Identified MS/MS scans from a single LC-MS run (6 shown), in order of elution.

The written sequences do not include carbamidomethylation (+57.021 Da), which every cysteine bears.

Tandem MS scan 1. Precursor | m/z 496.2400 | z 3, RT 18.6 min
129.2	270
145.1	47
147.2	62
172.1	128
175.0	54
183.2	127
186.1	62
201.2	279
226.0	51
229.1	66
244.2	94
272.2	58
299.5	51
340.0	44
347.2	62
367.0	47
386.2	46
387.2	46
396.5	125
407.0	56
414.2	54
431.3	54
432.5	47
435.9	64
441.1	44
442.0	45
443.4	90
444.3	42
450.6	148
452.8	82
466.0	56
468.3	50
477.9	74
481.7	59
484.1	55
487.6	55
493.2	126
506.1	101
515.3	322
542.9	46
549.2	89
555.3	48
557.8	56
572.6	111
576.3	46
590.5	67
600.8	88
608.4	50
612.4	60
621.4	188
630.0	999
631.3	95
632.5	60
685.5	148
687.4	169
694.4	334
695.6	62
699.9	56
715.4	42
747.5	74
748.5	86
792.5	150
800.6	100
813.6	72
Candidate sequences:
1. VENDEGRPVANMR 99%
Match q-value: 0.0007
Matched peaks:
172.1 → b3++
175.0 → y1
201.2 → a2
229.1 → b2
450.6 → y8++
515.3 → y9++
572.6 → y10++
630.0 → y11++
685.5 → y12-H2O++
687.4 → y6
694.4 → y12++

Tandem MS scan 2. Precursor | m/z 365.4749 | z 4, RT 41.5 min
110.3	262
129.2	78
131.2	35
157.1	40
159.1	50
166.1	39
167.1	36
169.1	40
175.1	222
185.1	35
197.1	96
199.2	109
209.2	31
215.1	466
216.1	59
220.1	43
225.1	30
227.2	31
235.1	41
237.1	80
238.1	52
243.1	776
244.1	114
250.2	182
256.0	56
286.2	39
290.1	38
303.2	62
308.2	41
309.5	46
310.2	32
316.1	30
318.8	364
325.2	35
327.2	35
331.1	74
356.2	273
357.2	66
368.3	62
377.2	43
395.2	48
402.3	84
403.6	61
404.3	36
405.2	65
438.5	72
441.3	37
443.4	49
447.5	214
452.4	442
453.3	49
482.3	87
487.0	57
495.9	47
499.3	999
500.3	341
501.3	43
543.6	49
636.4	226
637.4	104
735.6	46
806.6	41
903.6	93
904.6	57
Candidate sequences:
1. LELLPSAVHPVKR 99%
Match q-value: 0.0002
Matched peaks:
110.3 → Imm-H
157.1 → y1-H2O
175.1 → y1
215.1 → a2
225.1 → b2-H2O
243.1 → b2
250.2 → y4++
286.2 → y2-NH3
303.2 → y2
327.2 → b6++
356.2 → b3
357.2 → b3 M+1
368.3 → y6++
402.3 → y3
447.5 → y8++
482.3 → y4-NH3
495.9 → y9++
499.3 → y4
500.3 → y4 M+1
636.4 → y5
637.4 → y5 M+1
735.6 → y6
806.6 → y7

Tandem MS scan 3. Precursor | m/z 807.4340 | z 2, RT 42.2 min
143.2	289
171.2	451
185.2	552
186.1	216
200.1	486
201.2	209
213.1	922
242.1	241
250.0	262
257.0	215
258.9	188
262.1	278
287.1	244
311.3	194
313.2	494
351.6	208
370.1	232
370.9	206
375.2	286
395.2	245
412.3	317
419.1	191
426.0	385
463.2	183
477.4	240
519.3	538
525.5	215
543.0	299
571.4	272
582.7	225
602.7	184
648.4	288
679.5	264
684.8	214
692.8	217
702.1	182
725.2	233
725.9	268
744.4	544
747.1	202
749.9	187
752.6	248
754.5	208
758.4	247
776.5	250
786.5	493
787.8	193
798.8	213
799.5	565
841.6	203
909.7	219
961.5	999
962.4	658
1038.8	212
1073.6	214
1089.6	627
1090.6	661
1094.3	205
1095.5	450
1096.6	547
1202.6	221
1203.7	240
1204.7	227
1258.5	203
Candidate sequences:
1. VLAQLQGQQEGSLSR 99%
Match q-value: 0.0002
Matched peaks:
185.2 → a2
213.1 → b2
262.1 → y2
375.2 → y3
395.2 → b4-NH3
412.3 → b4
519.3 → y5
525.5 → b5
648.4 → y6
776.5 → y7
961.5 → y9
962.4 → y9 M+1
1089.6 → y10
1095.5 → b10
1202.6 → y11

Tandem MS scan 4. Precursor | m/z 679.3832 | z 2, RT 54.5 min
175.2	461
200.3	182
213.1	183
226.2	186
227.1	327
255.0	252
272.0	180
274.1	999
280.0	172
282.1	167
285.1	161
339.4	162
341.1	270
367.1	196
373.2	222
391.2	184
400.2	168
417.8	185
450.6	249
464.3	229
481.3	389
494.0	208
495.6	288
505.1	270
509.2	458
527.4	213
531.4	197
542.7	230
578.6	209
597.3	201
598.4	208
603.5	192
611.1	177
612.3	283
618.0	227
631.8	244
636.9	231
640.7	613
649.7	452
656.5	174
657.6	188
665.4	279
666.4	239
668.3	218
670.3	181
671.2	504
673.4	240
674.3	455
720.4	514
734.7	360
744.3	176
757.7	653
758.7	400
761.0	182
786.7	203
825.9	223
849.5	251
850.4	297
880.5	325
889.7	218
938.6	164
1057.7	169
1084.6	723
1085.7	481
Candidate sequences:
1. RVGPVEFLGEVR 90%
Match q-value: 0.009
Matched peaks:
175.2 → y1
274.1 → y2
285.1 → a3
509.2 → b5
670.3 → prec-H2O++
720.4 → y6
849.5 → y7
880.5 → b8-H2O
938.6 → b9-NH3
1084.6 → b10
1085.7 → b10 M+1

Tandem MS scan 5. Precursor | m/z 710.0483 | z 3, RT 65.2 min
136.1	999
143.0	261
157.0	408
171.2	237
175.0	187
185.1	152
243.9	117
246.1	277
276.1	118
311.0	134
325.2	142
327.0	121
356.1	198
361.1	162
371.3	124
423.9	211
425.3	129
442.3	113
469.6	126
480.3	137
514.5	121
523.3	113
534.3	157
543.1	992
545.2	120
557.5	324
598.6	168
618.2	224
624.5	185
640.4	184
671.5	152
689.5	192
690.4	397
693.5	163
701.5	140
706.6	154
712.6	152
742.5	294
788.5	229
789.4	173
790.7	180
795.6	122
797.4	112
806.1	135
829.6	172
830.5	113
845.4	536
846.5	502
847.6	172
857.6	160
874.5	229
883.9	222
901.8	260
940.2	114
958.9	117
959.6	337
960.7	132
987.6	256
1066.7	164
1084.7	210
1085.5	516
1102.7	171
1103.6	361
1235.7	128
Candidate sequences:
1. AVPAALTEAGYPSASANPTVIK 90%
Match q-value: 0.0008
Matched peaks:
136.1 → Imm-Y
171.2 → b2
543.1 → y11++
557.5 → y5
624.5 → y12++ or b7
671.5 → y6
742.5 → y7
829.6 → y8
830.5 → y8 M+1
987.6 → y10
1084.7 → y11

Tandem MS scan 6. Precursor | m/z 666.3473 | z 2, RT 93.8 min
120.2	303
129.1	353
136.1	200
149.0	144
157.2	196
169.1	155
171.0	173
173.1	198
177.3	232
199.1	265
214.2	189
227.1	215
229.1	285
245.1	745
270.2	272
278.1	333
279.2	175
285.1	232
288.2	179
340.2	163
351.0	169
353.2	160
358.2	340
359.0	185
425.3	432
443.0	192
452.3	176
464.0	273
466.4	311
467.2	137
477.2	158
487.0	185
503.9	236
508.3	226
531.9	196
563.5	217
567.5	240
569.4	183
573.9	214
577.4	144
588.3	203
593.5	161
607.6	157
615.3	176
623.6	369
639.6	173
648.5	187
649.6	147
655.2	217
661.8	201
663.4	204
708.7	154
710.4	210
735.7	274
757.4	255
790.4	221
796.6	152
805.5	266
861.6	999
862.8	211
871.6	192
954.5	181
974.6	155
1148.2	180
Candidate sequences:
1. EDLIANLVADMK 99%
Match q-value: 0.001
Matched peaks:
129.1 → y1-H2O
227.1 → b2-H2O
245.1 → b2
278.1 → y2
340.2 → b3-H2O
358.2 → b3
464.0 → y4
790.4 → y7
861.6 → y8
862.8 → y8 M+1
974.6 → y9

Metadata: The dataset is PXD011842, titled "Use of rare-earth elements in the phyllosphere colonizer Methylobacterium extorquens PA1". Sample: Methylorubrum extorquens PA1. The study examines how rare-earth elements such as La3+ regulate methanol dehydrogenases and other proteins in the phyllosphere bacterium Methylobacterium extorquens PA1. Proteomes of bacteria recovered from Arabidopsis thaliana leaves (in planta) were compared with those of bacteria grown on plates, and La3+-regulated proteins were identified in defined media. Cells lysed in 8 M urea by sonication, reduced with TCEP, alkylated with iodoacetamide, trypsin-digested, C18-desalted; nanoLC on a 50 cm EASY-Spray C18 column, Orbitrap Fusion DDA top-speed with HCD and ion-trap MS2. Experimental condition: strain: PA1; material: bacterial cells. Proteins were digested with trypsin. The peptide ions were fragmented by HCD; the mass spectrometer was Orbitrap Fusion. Fragment tolerance: 0.5 m/z.